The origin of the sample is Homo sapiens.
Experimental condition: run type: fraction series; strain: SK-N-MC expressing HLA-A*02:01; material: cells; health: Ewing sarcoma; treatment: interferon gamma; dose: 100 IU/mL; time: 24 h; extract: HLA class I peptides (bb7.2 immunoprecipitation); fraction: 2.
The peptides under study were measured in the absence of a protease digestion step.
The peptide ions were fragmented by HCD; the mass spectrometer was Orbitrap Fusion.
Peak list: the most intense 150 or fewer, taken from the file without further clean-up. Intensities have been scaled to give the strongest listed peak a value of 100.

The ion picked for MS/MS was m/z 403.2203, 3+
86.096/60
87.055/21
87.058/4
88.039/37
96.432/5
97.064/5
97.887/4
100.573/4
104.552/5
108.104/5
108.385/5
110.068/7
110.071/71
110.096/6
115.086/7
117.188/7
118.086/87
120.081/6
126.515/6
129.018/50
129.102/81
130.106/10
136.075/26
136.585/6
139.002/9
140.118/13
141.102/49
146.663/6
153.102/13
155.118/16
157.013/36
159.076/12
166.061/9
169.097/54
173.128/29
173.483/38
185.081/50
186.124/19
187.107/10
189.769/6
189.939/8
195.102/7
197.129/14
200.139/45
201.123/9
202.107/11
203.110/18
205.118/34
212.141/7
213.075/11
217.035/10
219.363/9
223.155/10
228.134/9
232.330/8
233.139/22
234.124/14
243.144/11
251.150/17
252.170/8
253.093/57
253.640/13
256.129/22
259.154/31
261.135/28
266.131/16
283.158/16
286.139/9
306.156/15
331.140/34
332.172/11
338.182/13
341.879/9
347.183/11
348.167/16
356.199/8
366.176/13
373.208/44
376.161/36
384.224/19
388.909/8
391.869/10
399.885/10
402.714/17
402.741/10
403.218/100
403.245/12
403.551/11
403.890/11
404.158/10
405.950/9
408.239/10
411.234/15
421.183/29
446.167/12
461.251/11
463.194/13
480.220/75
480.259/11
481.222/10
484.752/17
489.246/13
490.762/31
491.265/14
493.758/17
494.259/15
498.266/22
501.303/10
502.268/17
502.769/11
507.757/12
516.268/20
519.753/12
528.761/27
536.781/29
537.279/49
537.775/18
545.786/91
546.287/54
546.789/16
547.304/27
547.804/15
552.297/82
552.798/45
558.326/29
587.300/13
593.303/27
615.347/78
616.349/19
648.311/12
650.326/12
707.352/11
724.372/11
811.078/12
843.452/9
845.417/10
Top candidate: NIHDIGGKPASV (99%)
Molecular formula: C52H86N16O17
Calculated mass: 1206.6357 Da
Explained intensity: 43%
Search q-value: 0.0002
Protein: General transcription factor IIF subunit 2 (GTF2F2, P13984)
Species: Homo sapiens
Neutral mass: 1206.639 Da
Order not fixed by the main ion series: P9-A10
Ion assignments:
- immonium L/I, 86.096
- a1, 87.055
- immonium D, 88.039
- immonium H, 110.071
- y1, 118.086
- y2-H2O, 187.107
- a2, 200.139
- y2, 205.118
- b2, 228.134
- int(GGK), 243.144
- int(PAS), 256.129
- int(DIG), 286.139
- b3-H2O, 347.183
- b3-NH3, 348.167
- int(IHD), 366.176
- y4, 373.208
- int(KPAS), 384.224
- prec 3+, 403.218
- prec 3+ iso1, 403.551
- b4-NH3, 463.194
- b4, 480.220
- b4 iso1, 481.222
- y10 2+, 490.762
- y10 2+ iso1, 491.265
- b10-NH3 2+, 493.758
- b10-NH3 2+ iso1, 494.259
- y5, 501.303
- b10 2+, 502.268
- b10 2+ iso1, 502.769
- b11-H2O 2+, 536.781
- b11 2+, 545.786
- b11 2+ iso1, 546.287
- b11 2+ iso2, 546.789
- y11 2+, 547.304
- y11 2+ iso1, 547.804
- y6, 558.326
- b5, 593.303
- y7, 615.347
- y7 iso1, 616.349
- b6, 650.326
- b7, 707.352
- y9, 843.452